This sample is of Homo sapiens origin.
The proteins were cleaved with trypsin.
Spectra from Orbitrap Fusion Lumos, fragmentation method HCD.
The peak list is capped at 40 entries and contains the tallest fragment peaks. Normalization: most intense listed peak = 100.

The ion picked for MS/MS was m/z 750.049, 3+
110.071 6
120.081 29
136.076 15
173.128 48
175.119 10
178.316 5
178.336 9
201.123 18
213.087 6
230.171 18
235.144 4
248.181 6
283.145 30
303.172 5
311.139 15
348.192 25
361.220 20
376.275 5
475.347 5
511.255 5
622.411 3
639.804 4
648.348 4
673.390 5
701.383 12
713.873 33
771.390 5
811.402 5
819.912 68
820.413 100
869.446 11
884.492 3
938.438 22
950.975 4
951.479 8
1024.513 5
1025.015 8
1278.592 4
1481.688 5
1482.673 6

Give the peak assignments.
immonium F (120.081), immonium Y (136.076), a2 (173.128), y1 (175.119), b2 (201.123), PD internal (213.087), cleaved tag (230.171), FY-CO internal (283.145), FY internal (311.139), b3 (348.192), y3 (361.220), b4 (511.255), y9^2 (648.348), MK(+229.16)PS internal (673.390), PDMK(+229.16) internal (701.383), y10^2 (713.873), y11^2 (771.390), y12-NH3^2 (811.402), y12^2 (819.912), y12^2 iso1 (820.413), y13^2 (869.446), y8 (938.438), y14^2 (950.975), y14^2 iso1 (951.479), y15^2 (1024.513), y15^2 iso1 (1025.015)

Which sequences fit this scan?
SIFYVPDMK(+229.16)PSMFDVSR
Confidence in the match: 99%

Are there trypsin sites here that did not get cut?
No site was missed.